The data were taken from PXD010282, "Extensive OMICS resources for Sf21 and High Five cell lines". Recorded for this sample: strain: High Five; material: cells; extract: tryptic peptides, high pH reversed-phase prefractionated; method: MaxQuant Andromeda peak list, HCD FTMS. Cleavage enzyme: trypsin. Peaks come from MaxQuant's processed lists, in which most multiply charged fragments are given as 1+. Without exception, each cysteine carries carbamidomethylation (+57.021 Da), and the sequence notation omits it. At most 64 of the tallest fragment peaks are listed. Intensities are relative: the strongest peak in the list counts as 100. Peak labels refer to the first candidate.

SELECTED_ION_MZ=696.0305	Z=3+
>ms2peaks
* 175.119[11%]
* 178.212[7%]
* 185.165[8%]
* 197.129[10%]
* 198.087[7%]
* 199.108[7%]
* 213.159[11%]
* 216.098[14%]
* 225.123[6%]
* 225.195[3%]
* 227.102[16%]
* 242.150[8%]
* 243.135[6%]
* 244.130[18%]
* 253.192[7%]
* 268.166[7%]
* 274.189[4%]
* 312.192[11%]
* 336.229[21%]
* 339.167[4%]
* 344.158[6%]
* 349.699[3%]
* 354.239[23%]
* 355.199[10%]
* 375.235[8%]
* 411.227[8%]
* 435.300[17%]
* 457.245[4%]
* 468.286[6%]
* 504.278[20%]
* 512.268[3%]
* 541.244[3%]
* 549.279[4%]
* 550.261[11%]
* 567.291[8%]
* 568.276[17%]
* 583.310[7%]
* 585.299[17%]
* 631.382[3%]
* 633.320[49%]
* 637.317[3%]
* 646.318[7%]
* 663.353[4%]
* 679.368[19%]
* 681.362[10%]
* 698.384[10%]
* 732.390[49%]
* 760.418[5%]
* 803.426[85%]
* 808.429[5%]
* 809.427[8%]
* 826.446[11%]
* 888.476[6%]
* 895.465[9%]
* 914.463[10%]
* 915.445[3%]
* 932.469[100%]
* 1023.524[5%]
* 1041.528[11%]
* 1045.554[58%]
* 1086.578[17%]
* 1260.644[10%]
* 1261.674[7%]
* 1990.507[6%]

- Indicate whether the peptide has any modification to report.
  No.

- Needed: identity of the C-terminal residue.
  That is arginine (R).

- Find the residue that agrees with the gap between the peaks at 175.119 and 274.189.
  Delta = 99.070; match: valine (V) (residue mass 99.068).

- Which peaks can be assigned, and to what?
  175.119 [y1 +R]; 274.189 [y2 +V]; 375.235 [y3 +T]; 504.278 [y4 +E]; 633.320 [y5 +E]; 732.390 [y6 +V]; 803.426 [y7 +A]; 932.469 [y8 +E]; 1045.554 [y9 +L]; 1260.644 [y11 +SQ]; 242.150 [b2 +QL]; 585.299 [b5 +NQT]; 698.384 [b6 +L]; 826.446 [b7 +Q]; 1041.528 [b9 +SQ]; 244.130 [y4-NH3²⁺]; 914.463 [y8-H2O]; 915.445 [y8-NH3]; 225.123 [b2-NH3]; 339.167 [b3-NH3]; 567.291 [b5-H2O]; 568.276 [b5-NH3]; 681.362 [b6-NH3]; 808.429 [b7-H2O]; 895.465 [b8-H2O]; 1023.524 [b9-H2O]; 198.087 [int. QS-H2O]; 216.098 [int. QS]; 243.135 [int. LE]; 344.158 [int. NQT]; 457.245 [int. LNQT]

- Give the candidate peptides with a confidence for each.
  {"QLNQTLQSQLEAVEETVR": "99%"}

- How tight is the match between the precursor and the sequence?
  Error -0.3 ppm vs. calculated m/z 696.0307.

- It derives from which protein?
  Uncharacterized protein LOC113508290 isoform X1 (LOC113508290, A0A7E5X1J2, Trichoplusia ni), residues 163 to 180.

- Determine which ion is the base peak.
  m/z 932.469 corresponds to y8, i.e. the last 8 residues (EAVEETVR), charge 1+.

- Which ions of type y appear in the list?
  y1, y2, y3, y4, y5, y6, y7, y8, y9 and y11.